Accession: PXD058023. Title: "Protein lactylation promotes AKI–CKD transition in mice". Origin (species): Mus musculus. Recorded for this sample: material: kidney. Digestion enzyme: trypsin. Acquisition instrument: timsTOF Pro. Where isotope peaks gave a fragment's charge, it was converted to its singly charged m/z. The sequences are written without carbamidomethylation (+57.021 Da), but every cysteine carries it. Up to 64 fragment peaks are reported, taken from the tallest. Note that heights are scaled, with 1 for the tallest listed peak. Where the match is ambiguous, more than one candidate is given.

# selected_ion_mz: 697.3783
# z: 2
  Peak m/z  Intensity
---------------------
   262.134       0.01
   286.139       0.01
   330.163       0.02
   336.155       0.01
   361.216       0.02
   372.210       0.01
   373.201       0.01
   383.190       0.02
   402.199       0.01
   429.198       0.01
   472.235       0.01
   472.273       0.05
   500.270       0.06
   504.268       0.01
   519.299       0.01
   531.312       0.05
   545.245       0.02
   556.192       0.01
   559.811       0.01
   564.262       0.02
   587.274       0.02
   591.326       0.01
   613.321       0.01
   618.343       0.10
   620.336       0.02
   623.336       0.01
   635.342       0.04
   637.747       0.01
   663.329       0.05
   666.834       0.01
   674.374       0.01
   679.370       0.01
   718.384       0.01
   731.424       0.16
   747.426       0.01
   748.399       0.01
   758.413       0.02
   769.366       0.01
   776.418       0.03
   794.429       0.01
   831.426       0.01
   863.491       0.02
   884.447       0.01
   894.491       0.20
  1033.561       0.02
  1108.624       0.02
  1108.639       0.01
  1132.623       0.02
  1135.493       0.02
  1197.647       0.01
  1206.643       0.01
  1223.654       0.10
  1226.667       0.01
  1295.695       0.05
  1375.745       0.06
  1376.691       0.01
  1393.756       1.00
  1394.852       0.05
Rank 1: VADK(hib)YLSGLVDK (confidence 90%)
Modifications: hydroxyisobutyrylation on K4 | Monoisotopic mass: 1392.7500 Da | Intensity explained: 75% | Cleavages seen: 8 of 11 | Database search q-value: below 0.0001 | Source protein: Phosphatidylinositol 4-kinase alpha (Pi4ka, E9Q3L2) | Taxon: Mus musculus | Measured neutral mass: 1392.742 Da
Assigned peaks: 1393.756 p, 894.491 y8, 731.424 y7, 1223.654 y10, 618.343 y6, 500.270 b4, 663.329 b5, 531.312 y5, 472.273 a4, 635.342 a5, 776.418 b6, 1108.624 y9, 1033.561 b9, 1132.623 b10, 758.413 b6-H2O, 564.262 int. ADK(hib)Y, 286.139 b3